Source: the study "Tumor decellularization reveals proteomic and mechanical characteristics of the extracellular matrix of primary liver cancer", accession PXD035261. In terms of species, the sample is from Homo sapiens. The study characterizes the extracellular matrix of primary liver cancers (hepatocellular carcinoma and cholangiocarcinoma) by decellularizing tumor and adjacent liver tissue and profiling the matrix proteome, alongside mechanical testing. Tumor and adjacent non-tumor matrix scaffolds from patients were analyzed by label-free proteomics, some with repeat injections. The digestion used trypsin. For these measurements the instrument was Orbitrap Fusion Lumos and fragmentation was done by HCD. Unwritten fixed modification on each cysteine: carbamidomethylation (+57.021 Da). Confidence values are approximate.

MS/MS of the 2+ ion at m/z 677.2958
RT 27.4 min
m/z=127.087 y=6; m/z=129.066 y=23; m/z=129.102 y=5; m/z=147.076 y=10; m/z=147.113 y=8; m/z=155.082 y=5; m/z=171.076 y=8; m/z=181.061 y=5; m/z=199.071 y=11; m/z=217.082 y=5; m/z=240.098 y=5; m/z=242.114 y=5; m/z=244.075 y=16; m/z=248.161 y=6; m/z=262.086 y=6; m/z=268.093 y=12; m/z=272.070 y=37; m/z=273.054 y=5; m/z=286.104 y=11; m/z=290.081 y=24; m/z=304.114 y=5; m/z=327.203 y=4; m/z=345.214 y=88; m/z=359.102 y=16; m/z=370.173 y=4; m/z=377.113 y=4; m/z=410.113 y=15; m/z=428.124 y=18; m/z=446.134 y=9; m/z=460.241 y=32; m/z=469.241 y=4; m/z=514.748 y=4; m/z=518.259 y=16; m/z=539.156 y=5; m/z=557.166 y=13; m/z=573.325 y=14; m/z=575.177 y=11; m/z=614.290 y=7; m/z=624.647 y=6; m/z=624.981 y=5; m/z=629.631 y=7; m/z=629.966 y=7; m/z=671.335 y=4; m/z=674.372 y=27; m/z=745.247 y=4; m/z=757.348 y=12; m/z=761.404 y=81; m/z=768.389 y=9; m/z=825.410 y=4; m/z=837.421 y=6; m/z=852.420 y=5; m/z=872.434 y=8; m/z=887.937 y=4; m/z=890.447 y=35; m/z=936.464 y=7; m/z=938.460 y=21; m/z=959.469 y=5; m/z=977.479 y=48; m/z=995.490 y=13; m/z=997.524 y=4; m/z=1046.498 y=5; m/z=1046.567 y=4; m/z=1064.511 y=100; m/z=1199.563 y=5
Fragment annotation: 147.113 -> y1 +K, 248.161 -> y2 +T, 345.214 -> y3 +P, 460.241 -> y4 +D, 573.325 -> y5 +L, 674.372 -> y6 +T, 761.404 -> y7 +S, 890.447 -> y8 +E, 977.479 -> y9 +S, 1064.511 -> y10 +S, 290.081 -> b2 +EC, 377.113 -> b3 +S, 129.102 -> y1-H2O, 327.203 -> y3-H2O, 872.434 -> y8-H2O, 959.469 -> y9-H2O, 1046.498 -> y10-H2O, 272.070 -> b2-H2O, 359.102 -> b3-H2O, 446.134 -> b4-H2O, 575.177 -> b5-H2O, 262.086 -> a2, 199.071 -> internal SE-H2O, 217.082 -> internal SE, 286.104 -> internal SSE-H2O, 304.114 -> internal SSE
Matches:
- ECSSESTLDPTK (99%)
PTMs: only the fixed ones
Error: +0.3 ppm
Source protein: Fibrillin-1 (FBN1, P35555)
Residues: 831-842
Organism: Homo sapiens
Neutral mass: 1352.577 Da
Cleavage: one end was not made by the enzyme